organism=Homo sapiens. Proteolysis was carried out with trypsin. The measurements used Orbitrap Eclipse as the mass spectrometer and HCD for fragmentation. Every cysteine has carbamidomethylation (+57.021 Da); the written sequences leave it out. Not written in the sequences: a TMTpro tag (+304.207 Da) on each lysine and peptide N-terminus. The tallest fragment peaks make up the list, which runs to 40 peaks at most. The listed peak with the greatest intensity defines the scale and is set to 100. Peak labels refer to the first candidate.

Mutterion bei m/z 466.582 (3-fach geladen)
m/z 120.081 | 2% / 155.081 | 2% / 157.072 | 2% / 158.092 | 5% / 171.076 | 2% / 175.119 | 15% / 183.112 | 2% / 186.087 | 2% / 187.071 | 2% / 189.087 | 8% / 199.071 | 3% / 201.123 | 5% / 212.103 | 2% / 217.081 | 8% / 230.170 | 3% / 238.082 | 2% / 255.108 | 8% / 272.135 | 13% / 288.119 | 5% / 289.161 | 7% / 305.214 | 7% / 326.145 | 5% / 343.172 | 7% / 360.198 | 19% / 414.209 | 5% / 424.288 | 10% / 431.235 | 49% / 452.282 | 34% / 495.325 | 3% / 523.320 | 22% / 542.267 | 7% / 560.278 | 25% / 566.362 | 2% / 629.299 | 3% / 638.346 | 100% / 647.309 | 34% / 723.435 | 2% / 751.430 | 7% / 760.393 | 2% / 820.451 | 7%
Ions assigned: 175.119: y1 +R, 289.161: y2 +N, 360.198: y3 +A, 431.235: y4 +A, 560.278: y5 +E, 647.309: y6 +S, 760.393: y7 +L, 452.282: b1 +F, 523.320: b2 +A, 638.346: b3 +D, 751.430: b4 +L, 158.092: y1-NH3, 272.135: y2-NH3, 343.172: y3-NH3, 414.209: y4-NH3, 542.267: y5-H2O, 629.299: y6-H2O, 820.451: b5-H2O, 424.288: a1, 495.325: a2, 723.435: a4, 183.112: int. LS-H2O, 186.087: int. AN, 187.071: int. AD, 189.087: int. SE-CO, 199.071: int. SE-H2O, 201.123: int. LS, 217.081: int. SE, 288.119: int. SEA, 120.081: Imm-F, 305.214: tag ion
First choice: FADLSEAANR, probability 99%
Bonds covered: 9 of 9; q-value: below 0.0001; From protein: Vimentin (VIM, P08670); Residues: 295-304; Measured neutral mass: 1396.724 Da